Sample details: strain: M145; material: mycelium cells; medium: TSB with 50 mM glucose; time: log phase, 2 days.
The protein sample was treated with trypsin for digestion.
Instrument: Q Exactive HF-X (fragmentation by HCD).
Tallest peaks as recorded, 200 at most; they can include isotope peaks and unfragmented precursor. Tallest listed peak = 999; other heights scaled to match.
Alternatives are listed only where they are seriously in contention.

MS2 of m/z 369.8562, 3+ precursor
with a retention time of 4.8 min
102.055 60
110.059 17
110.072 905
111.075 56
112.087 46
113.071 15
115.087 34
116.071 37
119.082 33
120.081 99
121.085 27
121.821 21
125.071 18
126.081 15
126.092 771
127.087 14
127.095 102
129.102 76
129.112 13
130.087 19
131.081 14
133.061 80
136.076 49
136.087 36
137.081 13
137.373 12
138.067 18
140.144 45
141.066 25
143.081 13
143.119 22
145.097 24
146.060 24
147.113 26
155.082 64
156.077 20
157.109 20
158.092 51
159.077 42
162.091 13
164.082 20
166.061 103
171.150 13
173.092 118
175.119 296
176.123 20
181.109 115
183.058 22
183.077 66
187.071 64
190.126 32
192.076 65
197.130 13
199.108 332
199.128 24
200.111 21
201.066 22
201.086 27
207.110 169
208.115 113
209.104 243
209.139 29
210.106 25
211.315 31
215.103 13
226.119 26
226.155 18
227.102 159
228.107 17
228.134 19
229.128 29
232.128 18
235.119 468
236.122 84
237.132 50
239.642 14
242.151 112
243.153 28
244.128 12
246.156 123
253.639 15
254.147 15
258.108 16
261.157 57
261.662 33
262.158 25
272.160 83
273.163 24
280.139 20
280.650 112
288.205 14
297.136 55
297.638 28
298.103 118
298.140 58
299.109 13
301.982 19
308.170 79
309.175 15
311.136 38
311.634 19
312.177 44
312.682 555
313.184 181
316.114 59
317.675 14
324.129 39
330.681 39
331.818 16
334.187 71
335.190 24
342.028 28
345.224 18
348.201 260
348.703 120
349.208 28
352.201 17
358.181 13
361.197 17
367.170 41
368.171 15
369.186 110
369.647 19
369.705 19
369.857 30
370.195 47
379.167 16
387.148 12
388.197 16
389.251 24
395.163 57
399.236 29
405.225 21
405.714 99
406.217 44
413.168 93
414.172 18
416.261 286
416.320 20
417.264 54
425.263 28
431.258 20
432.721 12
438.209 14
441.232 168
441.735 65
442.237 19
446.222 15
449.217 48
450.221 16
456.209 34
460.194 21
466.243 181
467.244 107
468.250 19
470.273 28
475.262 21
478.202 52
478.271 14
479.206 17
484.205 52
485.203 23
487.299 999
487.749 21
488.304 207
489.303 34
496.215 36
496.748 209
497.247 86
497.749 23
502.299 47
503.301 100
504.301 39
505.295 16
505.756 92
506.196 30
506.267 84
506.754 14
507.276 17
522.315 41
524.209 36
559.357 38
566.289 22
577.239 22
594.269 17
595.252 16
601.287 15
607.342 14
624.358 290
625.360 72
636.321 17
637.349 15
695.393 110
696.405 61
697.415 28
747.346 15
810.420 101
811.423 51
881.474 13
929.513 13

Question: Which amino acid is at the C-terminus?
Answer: Arginine (R).

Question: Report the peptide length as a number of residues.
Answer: Peptide length = 10 residues.

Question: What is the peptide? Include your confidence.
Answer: PEADAHAK(+42.01)AR (confidence 0.99)

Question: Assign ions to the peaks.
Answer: y1 (175.119); y2 (246.156); y3 (416.261); y4 (487.299); y5 (624.358); y5^2 (312.682); y6 (695.393); y6^2 (348.201); y7 (810.420); y7^2 (405.714); y8^2 (441.232); y9^2 (505.756); b2 (227.102); b3 (298.140); b4 (413.168); b5 (484.205); b6^2 (311.136); y1-H2O (157.109); y1-NH3 (158.092); y2-NH3 (229.128); y3-NH3 (399.236); y4-NH3 (470.273); y8-NH3^2 (432.721); y9-H2O^2 (496.748); a2 (199.108); a5 (456.209); p^3 (369.857); int AD-CO (159.077); int EA-CO (173.092); int AH-CO (181.109); int EA-H2O (183.077); int AD (187.071); int EA (201.086); int AH (209.104); int AK(+42.01) (242.151); int ADA (258.108); int AHA (280.139); int EAD-H2O (298.103); int EAD (316.114); int DAH (324.129); int EADA (387.148); E immonium (102.055); H immonium (110.072); R-NH3 immonium (112.087); K(ac)-NH3 immonium (126.092); R immonium (129.112); K(ac) immonium (143.119); H immonium M+1 (111.075); K(ac)-NH3 immonium M+1 (127.095); y1 M+1 (176.123); a2 M+1 (200.111); int AH M+1 (210.106); b2 M+1 (228.107); int AK(+42.01) M+1 (243.153); int EAD-H2O M+1 (299.109); b6^2 M+1 (311.634); y5^2 M+1 (313.184); y6^2 M+1 (348.703); y6^2 M+2 (349.208); y7^2 M+1 (406.217); b4 M+1 (414.172); y3 M+1 (417.264); y8^2 M+1 (441.735); y8^2 M+2 (442.237); y4 M+1 (488.304); y4 M+2 (489.303); y9-H2O^2 M+1 (497.247); y9-H2O^2 M+2 (497.749); y5 M+1 (625.360); y7 M+1 (811.423)

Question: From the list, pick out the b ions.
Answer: b2, b3, b4, b5 and b6.